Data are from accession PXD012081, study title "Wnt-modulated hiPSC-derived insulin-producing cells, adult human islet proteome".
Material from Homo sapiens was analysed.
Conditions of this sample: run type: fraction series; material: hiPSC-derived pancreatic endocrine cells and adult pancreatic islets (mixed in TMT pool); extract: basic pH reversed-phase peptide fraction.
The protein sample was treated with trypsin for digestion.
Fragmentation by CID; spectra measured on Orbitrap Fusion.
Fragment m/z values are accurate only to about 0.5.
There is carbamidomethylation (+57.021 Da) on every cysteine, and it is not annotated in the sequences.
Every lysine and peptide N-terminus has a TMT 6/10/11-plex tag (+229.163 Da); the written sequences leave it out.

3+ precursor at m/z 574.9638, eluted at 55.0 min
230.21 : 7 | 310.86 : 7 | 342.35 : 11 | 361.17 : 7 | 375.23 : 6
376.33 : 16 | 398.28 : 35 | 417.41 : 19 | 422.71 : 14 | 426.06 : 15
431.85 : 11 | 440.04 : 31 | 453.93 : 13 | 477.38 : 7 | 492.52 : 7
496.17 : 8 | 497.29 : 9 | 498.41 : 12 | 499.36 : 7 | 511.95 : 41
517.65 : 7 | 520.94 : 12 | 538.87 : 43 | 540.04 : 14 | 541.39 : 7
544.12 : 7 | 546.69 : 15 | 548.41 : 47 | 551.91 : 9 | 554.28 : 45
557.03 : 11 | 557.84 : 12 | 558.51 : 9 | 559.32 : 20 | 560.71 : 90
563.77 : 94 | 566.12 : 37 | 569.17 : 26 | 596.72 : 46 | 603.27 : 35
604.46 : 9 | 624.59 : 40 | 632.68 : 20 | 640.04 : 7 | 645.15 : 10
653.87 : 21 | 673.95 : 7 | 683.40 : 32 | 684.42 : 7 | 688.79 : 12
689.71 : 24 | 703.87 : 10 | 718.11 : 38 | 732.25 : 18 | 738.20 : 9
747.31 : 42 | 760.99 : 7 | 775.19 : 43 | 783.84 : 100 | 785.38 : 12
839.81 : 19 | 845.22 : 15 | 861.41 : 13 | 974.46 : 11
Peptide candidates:
1. FSREELEWQNR, almost certain
Modified residues: only the fixed ones
Formula: C73[13C]4H116N21[15N]O23
Calculated mass: 1721.8688 Da
Share of listed intensity explained: 28%
Source protein: E3 ubiquitin-protein ligase LRSAM1 (LRSAM1, Q6UWE0)
Protein positions: 242-252
Organism: Homo sapiens
Neutral mass: 1721.870 Da
Residues the ladder does not order: S2-R3
Assigned peaks: 417.41 y3, 603.27 y4, 732.25 y5, 845.22 y6, 974.46 y7, 673.95 y10++, 310.86 b3++, 375.23 b4++, 440.04 b5++, 496.17 b6++, 560.71 b7++, 653.87 b8++, 718.11 b9++, 775.19 b10++, 569.17 precursor-H2O+++, 604.46 y4 isotope